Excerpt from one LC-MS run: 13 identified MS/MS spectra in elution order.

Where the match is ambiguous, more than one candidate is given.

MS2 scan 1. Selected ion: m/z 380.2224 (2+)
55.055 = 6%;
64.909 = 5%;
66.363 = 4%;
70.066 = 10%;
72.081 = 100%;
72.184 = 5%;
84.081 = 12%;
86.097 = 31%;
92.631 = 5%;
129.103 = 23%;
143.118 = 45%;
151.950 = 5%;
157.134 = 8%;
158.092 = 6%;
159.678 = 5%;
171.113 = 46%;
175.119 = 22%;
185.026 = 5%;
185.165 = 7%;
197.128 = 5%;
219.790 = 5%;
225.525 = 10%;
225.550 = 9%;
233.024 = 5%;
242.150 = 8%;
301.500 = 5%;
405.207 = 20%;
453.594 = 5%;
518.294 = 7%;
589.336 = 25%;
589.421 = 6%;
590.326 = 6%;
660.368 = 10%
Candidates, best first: {"VAALTER": "98%"}
Fragment annotation:
mz,ion
72.081,V immonium
86.097,L/I immonium
143.118,a_2
158.092,y_1-NH3
171.113,b_2
175.119,y_1
242.150,b_3
405.207,y_3
518.294,y_4
589.336,y_5
660.368,y_6

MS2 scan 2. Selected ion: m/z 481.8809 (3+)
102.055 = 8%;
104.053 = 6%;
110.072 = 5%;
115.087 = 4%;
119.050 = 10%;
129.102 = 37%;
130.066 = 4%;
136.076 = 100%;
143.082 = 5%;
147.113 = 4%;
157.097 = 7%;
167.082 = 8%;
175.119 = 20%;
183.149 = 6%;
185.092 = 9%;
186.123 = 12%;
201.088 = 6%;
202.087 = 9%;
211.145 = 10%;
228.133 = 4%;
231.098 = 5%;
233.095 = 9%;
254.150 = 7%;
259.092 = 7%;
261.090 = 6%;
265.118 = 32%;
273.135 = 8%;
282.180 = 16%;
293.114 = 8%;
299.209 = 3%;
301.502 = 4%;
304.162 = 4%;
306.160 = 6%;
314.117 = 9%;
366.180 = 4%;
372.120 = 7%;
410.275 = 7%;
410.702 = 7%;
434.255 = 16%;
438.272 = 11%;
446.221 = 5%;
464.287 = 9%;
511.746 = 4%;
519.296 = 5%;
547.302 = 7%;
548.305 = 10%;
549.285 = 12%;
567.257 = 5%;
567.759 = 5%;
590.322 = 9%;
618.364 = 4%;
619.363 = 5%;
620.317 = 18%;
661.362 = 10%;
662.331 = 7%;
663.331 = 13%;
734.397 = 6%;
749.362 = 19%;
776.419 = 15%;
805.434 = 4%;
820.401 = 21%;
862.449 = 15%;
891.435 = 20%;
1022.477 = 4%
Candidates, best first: {"YEEMAAEADKMR": "99%"}
Fragment annotation:
mz,ion
102.055,E immonium
104.053,M immonium
115.087,int AA-CO
136.076,Y immonium
143.082,int AA
175.119,y_1
201.088,int AE
231.098,int EE-CO
233.095,int EM-CO
259.092,int EE
261.090,int EM
265.118,a_2
293.114,b_2
306.160,y_2
366.180,y_6-H2O^2
410.702,y_7^2
434.255,y_3
446.221,y_8^2
511.746,y_9^2
549.285,y_4
567.257,y_10-H2O^2
567.759,y_10-H2O^2 iso1
620.317,y_5
749.362,y_6
820.401,y_7
891.435,y_8
1022.477,y_9

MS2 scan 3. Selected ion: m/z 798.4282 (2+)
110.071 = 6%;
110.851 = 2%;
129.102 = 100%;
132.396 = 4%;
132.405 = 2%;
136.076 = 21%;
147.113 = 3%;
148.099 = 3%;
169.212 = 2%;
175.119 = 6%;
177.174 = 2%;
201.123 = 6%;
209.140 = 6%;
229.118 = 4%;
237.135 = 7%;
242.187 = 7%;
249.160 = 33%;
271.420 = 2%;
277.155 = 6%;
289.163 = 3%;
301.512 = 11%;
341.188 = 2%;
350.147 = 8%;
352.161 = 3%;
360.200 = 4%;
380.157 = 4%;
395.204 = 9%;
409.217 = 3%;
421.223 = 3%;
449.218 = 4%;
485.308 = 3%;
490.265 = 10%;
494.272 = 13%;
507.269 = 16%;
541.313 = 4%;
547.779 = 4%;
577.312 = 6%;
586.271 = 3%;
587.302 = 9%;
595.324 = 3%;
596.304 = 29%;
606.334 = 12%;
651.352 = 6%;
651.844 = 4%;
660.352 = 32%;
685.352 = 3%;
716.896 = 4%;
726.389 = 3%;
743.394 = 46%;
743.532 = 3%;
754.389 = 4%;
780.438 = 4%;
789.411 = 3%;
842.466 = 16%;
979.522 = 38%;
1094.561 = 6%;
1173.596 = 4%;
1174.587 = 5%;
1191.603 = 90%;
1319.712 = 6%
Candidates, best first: {"YIKPDHVHVFAGGR": "99%"}
Fragment annotation:
mz,ion
110.071,H immonium
136.076,Y immonium
175.119,y_1
209.140,int HV-CO
237.135,int HV
242.187,int IK
249.160,a_2
277.155,b_2
289.163,y_3
350.147,int PDH
352.161,int DHV
360.200,y_4
449.218,int PDHV
490.265,y_9^2
507.269,y_5
547.779,y_10^2
586.271,int PDHVH
587.302,y_11-H2O^2
596.304,y_11^2
606.334,y_6
651.352,y_12-H2O^2
651.844,y_12-NH3^2
660.352,y_12^2
716.896,y_13^2
743.394,y_7
754.389,b_6
842.466,y_8
979.522,y_9
1173.596,y_11-H2O
1174.587,y_11-NH3
1191.603,y_11

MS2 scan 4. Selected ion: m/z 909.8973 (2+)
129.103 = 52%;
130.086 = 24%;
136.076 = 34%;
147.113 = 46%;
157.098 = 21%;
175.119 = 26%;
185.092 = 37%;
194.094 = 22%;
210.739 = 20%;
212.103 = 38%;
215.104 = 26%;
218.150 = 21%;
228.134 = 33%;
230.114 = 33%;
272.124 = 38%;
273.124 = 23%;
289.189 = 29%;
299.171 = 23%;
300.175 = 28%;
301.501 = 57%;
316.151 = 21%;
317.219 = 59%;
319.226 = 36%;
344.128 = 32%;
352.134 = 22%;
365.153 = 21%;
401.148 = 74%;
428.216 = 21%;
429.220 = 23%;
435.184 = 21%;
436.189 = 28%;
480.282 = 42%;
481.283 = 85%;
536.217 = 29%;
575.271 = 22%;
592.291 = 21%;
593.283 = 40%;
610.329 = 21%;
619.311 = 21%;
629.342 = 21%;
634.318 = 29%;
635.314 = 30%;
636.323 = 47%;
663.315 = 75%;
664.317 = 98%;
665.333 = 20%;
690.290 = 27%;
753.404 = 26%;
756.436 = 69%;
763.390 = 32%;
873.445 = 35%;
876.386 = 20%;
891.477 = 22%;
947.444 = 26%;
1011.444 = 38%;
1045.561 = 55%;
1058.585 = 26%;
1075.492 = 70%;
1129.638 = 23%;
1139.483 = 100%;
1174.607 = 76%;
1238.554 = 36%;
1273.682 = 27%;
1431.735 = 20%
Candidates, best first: {"QTMGYVGAASVDEM(+15.99)ESK": "90%"}
Fragment annotation:
mz,ion
129.103,y_1-H2O
130.086,y_1-NH3
136.076,Y immonium
147.113,y_1
212.103,b_2-H2O
230.114,b_2
344.128,b_3-NH3
401.148,b_4-NH3
575.271,y_5-CH4SO
690.290,y_6-CH4SO
1011.444,y_9
1075.492,y_11-CH4SO
1139.483,y_11
1238.554,y_12

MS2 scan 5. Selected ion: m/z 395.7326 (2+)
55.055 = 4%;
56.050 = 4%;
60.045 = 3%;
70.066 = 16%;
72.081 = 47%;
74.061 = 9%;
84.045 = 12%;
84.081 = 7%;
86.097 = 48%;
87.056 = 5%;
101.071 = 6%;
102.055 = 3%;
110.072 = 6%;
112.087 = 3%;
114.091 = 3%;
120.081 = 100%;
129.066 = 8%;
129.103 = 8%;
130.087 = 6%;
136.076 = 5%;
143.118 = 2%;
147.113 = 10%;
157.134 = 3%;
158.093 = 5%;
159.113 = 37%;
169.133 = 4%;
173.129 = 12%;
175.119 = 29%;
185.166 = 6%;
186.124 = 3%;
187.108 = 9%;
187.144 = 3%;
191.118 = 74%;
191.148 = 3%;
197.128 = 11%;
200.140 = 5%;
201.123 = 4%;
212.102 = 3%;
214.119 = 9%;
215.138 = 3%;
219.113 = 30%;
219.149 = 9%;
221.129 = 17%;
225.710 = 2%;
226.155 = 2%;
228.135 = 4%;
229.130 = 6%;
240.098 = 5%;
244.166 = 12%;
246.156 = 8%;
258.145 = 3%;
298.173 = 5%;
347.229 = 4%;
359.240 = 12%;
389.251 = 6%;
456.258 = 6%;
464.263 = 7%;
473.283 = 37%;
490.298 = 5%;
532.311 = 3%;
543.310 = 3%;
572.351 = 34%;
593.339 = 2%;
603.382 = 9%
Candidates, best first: {"AFVNIAR": "95%"}
Fragment annotation:
mz,ion
72.081,V immonium
86.097,L/I immonium
87.056,N immonium
112.087,R-NH3 immonium
120.081,F immonium
158.093,y_1-NH3
175.119,y_1
186.124,int VN-CO
191.118,a_2
200.140,int NI-CO
214.119,int VN
219.113,b_2
228.135,int NI
229.130,y_2-NH3
246.156,y_2
359.240,y_3
456.258,y_4-NH3
473.283,y_4
572.351,y_5

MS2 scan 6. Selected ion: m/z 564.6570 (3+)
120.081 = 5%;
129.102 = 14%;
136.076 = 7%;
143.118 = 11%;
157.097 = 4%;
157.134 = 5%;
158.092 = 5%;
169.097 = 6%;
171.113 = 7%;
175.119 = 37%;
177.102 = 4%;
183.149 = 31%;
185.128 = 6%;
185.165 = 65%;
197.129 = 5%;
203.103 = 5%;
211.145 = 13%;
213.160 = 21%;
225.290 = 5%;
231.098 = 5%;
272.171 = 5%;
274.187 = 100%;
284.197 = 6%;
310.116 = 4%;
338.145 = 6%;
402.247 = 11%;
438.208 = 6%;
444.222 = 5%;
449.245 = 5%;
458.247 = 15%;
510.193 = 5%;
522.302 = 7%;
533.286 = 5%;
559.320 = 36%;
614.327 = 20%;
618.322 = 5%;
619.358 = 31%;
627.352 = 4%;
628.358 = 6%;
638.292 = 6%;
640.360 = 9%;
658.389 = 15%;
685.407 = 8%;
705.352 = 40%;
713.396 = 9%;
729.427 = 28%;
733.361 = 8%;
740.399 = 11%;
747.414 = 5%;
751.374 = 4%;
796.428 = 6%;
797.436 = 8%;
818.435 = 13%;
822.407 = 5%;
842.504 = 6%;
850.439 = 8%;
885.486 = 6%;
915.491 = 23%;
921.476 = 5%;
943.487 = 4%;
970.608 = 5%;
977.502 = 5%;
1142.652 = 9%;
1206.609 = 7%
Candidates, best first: {"VIAEHGDKIAVGLDVR": "99%"}
Fragment annotation:
mz,ion
129.102,int VG-CO
143.118,int AV-CO
157.097,int VG
157.134,int IA-CO
158.092,y_1-NH3
171.113,int AV
175.119,y_1
185.128,int IA
185.165,a_2
213.160,b_2
274.187,y_2
284.197,b_3
310.116,int HGD
338.145,int AEH
438.208,int HGDK
559.320,y_5
640.360,y_12^2
658.389,y_6
729.427,y_7
740.399,y_14^2
842.504,y_8
850.439,b_8
970.608,y_9
1142.652,y_11

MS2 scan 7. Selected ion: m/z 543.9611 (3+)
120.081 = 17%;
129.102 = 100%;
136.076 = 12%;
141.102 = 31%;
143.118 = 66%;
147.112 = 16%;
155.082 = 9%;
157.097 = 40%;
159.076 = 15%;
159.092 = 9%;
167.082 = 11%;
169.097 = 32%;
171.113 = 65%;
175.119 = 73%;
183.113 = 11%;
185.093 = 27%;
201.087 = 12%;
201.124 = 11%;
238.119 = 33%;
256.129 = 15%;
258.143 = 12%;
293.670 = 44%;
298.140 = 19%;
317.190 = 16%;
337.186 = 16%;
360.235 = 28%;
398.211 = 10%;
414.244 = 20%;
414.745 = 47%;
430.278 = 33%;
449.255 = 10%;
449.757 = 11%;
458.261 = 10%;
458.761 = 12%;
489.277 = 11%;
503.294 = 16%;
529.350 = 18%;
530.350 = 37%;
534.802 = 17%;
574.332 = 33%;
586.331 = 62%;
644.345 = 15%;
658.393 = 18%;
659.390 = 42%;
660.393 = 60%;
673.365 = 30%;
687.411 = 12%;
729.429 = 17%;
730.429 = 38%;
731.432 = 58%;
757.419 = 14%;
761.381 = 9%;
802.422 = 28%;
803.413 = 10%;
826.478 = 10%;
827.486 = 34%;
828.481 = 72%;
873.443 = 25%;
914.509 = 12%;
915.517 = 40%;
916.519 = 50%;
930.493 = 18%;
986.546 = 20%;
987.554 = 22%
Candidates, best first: {"KLWDTLAESPEGKR": "99%"}
Fragment annotation:
mz,ion
159.092,W immonium
175.119,y_1
293.670,y_5^2
337.186,y_6^2
360.235,y_3
489.277,y_4
586.331,y_5
644.345,b_5
673.365,y_6
729.429,a_6
757.419,b_6
873.443,y_8

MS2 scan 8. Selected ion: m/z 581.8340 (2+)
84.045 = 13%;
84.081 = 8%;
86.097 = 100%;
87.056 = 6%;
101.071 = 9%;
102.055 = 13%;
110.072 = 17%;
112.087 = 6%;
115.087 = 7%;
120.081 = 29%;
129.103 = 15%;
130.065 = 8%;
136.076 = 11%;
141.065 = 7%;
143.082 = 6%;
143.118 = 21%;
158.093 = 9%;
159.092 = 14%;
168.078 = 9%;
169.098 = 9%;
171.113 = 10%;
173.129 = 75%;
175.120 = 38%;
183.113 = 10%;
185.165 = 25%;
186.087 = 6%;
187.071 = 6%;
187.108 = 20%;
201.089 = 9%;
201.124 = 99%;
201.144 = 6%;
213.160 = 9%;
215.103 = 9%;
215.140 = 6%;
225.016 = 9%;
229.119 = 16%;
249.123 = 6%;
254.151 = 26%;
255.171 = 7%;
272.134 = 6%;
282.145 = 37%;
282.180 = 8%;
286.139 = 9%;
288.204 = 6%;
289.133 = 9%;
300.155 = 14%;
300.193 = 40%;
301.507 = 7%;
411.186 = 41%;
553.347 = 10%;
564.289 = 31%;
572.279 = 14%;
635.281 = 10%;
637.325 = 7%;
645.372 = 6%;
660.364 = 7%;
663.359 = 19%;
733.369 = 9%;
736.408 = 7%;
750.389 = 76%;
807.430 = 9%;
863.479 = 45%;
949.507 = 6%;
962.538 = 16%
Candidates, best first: {"SLVLSVFQNR": "99%"}
Fragment annotation:
mz,ion
84.045,Q-NH3 immonium
86.097,L/I immonium
87.056,N immonium
101.071,Q immonium
112.087,R-NH3 immonium
120.081,F immonium
158.093,y_1-NH3
169.098,int SV-H2O
173.129,a_2
175.120,y_1
183.113,b_2-H2O
185.165,int LV-CO
187.108,int SV
201.124,b_2
213.160,int LV
272.134,y_2-NH3
282.180,b_3-H2O
300.193,b_3
564.289,y_4
663.359,y_5
733.369,y_6-NH3
750.389,y_6
863.479,y_7
962.538,y_8

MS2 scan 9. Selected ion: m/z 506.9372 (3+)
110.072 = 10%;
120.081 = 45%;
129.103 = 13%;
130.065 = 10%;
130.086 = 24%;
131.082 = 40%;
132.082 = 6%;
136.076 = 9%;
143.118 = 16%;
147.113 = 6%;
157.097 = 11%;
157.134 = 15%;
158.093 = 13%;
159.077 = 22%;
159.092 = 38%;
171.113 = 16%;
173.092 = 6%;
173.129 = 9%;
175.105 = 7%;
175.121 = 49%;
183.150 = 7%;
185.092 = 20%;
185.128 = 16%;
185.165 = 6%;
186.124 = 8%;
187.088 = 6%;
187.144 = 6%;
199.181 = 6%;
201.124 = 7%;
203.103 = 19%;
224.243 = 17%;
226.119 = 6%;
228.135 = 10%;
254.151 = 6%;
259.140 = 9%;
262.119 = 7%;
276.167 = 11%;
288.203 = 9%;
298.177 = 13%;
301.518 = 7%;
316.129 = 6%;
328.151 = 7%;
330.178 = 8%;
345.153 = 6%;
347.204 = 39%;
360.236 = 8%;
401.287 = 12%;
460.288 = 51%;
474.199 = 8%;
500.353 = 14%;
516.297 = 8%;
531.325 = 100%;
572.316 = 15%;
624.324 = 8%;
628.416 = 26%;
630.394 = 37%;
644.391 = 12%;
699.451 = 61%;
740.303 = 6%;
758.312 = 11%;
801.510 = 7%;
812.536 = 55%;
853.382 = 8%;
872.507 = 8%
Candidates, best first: {"SAWEGTGSLVALATR": "99%"}
Fragment annotation:
mz,ion
131.082,a_2
143.118,int VA-CO
157.134,int AL-CO
158.093,y_1-NH3
159.077,b_2
159.092,W immonium
171.113,int VA
173.092,int AT
173.129,int SL-CO
175.121,y_1
185.128,int AL
201.124,int SL
259.140,y_2-NH3
276.167,y_2
316.129,int WE
330.178,y_3-NH3
345.153,b_3
347.204,y_3
460.288,y_4
474.199,b_4
531.325,y_5
630.394,y_6
758.312,b_8-H2O
Further peaks fit a co-eluting peptide: TTLAQVLLR (2+), giving b_2 203.103, y_2 288.203, y_3 401.287, y_4 500.353, y_5 628.416, y_6 699.451, y_7 812.536

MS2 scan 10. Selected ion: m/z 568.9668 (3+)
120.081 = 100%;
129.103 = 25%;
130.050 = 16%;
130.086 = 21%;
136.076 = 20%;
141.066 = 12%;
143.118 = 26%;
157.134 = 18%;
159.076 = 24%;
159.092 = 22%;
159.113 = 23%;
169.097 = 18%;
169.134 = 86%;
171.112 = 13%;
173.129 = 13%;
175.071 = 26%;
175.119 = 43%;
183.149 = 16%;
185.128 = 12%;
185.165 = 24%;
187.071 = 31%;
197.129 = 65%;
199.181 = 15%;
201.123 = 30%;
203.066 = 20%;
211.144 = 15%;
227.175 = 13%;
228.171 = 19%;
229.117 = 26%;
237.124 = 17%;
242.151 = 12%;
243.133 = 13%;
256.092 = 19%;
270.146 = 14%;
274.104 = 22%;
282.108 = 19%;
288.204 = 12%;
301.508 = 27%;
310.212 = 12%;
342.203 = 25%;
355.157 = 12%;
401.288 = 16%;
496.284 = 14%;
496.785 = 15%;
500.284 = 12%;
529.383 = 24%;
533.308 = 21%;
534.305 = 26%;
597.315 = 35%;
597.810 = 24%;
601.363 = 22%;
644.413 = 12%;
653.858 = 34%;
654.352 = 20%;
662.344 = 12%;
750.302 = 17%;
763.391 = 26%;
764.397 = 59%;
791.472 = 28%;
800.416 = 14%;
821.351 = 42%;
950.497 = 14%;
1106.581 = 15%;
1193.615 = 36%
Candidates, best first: {"DSPVISDAEFDKLLR": "99%"}
Fragment annotation:
mz,ion
120.081,F immonium
175.071,a_2
175.119,y_1
203.066,b_2
256.092,int SDA-H2O
274.104,int SDA
282.108,b_3-H2O
288.204,y_2
310.212,int PVI
401.288,y_3
496.284,y_8^2
496.785,y_8^2 iso1
529.383,y_4
597.315,y_10^2
644.413,y_5
653.858,y_11^2
791.472,y_6
1106.581,y_9
1193.615,y_10

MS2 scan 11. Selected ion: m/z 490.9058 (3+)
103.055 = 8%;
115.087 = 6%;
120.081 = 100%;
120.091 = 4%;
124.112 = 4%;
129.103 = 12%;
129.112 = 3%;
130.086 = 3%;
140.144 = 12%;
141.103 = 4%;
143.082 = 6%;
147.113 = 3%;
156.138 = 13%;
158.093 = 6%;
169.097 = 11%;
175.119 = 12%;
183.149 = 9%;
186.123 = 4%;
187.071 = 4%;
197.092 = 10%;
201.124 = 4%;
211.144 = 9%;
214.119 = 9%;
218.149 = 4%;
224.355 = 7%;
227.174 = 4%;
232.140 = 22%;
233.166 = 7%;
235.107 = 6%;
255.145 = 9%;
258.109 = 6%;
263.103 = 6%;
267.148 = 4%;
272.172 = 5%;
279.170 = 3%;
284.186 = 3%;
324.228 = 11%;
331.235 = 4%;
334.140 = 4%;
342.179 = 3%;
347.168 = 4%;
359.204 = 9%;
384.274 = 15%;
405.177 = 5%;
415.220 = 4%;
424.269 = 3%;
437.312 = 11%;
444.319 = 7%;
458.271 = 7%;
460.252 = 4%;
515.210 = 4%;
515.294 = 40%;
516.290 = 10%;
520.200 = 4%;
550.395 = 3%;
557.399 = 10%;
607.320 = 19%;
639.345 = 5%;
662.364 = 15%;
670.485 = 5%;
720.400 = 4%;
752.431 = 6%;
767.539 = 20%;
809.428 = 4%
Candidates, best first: {"AADFDAAFFGVSPR": "99%"}
Fragment annotation:
mz,ion
115.087,a_2
120.081,F immonium
129.112,R immonium
143.082,b_2
158.093,y_1-NH3
175.119,y_1
187.071,int AD
235.107,int DF-CO
255.145,y_2-NH3
258.109,b_3
263.103,int DF
272.172,y_2
334.140,int ADF
342.179,y_3-NH3
359.204,y_3
405.177,b_4
458.271,y_4
515.294,y_5
520.200,b_5
662.364,y_6
809.428,y_7
Further peaks fit a co-eluting peptide: VNPLLLIAK (2+), giving y_1 147.113, b_2 214.119, y_2 218.149, y_3 331.235, y_4 444.319, y_5 557.399, y_6 670.485, y_7 767.539

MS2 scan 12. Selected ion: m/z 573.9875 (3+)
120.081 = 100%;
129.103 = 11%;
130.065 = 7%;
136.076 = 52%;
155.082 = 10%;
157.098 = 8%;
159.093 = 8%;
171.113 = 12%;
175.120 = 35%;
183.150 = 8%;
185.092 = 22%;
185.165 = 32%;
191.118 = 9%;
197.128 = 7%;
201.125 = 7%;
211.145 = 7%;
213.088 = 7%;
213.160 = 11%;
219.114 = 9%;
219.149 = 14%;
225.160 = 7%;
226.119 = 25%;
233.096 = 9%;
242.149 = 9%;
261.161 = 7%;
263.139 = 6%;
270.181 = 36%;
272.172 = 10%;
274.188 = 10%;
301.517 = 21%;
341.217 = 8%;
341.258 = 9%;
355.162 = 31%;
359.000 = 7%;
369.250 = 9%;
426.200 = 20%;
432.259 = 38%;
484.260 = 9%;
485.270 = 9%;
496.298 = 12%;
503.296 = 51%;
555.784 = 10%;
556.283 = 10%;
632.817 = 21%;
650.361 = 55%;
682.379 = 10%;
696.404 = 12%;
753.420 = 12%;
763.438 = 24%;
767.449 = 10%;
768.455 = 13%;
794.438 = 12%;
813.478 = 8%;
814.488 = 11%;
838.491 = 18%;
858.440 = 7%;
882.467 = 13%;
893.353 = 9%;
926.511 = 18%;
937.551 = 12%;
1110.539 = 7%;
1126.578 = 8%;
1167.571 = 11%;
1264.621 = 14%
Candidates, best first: {"LGVVPQEAYLFAGTVR": "99%"}
Fragment annotation:
mz,ion
120.081,F immonium
129.103,int GV-CO
136.076,Y immonium
157.098,int GV
171.113,b_2
175.120,y_1
191.118,int FA-CO
197.128,int VP
201.125,int TV
219.114,int FA
226.119,int PQ
261.161,int LF
270.181,b_3
274.188,y_2
341.258,a_4
355.162,int PQE
369.250,b_4
426.200,int PQEA
432.259,y_4
484.260,y_13^3
503.296,y_5
650.361,y_6
763.438,y_7
794.438,b_8
926.511,y_8
1126.578,y_10

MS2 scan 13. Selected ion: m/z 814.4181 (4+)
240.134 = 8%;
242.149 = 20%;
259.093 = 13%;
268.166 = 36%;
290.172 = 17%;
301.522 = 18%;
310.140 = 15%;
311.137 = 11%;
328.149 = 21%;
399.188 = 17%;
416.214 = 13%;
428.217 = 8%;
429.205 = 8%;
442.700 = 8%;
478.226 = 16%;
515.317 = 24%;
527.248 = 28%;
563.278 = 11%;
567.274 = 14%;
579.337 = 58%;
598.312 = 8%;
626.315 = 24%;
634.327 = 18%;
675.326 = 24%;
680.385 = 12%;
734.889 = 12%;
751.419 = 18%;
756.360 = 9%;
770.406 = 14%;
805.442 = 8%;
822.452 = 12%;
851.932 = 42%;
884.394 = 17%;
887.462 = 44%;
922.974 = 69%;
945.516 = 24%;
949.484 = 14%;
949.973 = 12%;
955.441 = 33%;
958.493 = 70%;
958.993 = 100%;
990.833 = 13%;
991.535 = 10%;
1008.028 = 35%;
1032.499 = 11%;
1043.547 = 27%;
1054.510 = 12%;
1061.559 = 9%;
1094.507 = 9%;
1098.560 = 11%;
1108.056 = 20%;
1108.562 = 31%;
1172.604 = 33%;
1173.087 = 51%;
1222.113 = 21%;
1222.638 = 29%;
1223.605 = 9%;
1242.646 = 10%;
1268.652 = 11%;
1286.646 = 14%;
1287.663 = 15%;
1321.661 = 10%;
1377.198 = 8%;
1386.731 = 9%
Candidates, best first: {"VSVPTEAQVEEAVAAAYAVRDEFAATPAHVR": "99%"}
Fragment annotation:
mz,ion
242.149,int AVA
259.093,int EE
268.166,b_3-H2O
290.172,y_5^2
310.140,int PTE-H2O
328.149,int PTE
399.188,int PTEA
428.217,int EAQV
527.248,int PTEAQ
579.337,y_5
626.315,int PTEAQV
680.385,y_6
734.889,y_13^2
751.419,y_7
770.406,y_14^2
805.442,y_8-NH3
822.452,y_8
851.932,y_15^2
887.462,y_16^2
922.974,y_17^2
949.484,y_18-H2O^2
949.973,y_18-NH3^2
958.493,y_18^2
958.993,y_18^2 iso1
1008.028,y_19^2
1043.547,y_20^2
1098.560,y_10
1108.056,y_21^2
1108.562,y_21^2 iso1
1172.604,y_22^2
1222.113,y_23^2
1321.661,y_25^2
1377.198,y_26-H2O^2

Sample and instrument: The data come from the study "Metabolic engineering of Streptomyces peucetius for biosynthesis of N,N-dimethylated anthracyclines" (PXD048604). In terms of species, the sample is from Streptomyces peucetius subsp. caesius. Digestion was done with trypsin. Instrument: Q Exactive HF (fragmentation by HCD).